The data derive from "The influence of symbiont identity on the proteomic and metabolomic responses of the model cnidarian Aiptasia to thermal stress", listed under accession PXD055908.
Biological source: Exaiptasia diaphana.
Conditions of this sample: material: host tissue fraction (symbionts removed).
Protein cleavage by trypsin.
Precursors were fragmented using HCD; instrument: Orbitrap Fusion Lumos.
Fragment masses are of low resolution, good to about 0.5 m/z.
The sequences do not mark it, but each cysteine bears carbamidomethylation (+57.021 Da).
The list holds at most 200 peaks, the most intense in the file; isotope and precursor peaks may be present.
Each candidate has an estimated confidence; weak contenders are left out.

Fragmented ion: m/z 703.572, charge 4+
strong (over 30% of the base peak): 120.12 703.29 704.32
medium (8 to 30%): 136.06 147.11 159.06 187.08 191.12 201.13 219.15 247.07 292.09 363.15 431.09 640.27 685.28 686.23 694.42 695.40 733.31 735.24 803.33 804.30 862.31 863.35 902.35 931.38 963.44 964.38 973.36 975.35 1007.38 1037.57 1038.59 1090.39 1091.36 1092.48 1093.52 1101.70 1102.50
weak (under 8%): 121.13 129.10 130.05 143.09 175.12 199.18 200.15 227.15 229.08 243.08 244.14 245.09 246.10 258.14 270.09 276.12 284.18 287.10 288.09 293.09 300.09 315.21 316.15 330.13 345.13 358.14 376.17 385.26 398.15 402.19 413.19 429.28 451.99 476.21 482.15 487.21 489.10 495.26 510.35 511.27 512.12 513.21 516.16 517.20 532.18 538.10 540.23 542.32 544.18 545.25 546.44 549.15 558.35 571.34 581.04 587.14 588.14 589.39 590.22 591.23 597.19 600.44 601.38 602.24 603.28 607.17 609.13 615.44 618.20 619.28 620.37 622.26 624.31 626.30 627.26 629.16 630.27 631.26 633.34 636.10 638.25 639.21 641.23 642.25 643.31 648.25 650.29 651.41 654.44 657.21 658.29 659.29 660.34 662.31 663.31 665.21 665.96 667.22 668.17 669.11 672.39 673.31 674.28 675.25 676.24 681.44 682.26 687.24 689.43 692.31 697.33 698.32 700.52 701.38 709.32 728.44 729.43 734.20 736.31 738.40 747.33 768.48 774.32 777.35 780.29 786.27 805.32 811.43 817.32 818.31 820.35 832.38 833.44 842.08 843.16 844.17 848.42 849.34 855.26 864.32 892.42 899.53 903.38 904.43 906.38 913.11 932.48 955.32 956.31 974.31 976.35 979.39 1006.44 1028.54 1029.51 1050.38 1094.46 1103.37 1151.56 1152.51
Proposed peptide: SGFAFVEFEDEHDAQEAVYELNHK, 99%
PTMs: none
Theoretical neutral mass: 2810.2460 Da
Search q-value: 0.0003
Source protein: RRM domain-containing protein (A0A913WTZ4)
Protein positions: 40-63
Species: Exaiptasia diaphana
Measured neutral mass: 2810.259 Da
Stretches of unproven order: S1-F3, F5-E7, F8-E9, D13-Q15, E16-A17
Peaks accounted for:
imm. F 120.12
y1-H2O 129.10
imm. Y 136.06
y1 147.11
y2 284.18
b3 292.09
b4-H2O 345.13
b4 363.15
y3 398.15
a5 482.15
y4 511.27
b6-H2O 591.23
y5 640.27
y5 isotope 641.23
b12++ 698.32
b7 738.40
y13++ 777.35
y6 803.33
y6 isotope 804.30
y14++ 842.08
b15++ 855.26
y15++ 899.53
y7 902.35
y7 isotope 903.38
y17++ 1037.57
y9 1102.50
y9 isotope 1103.37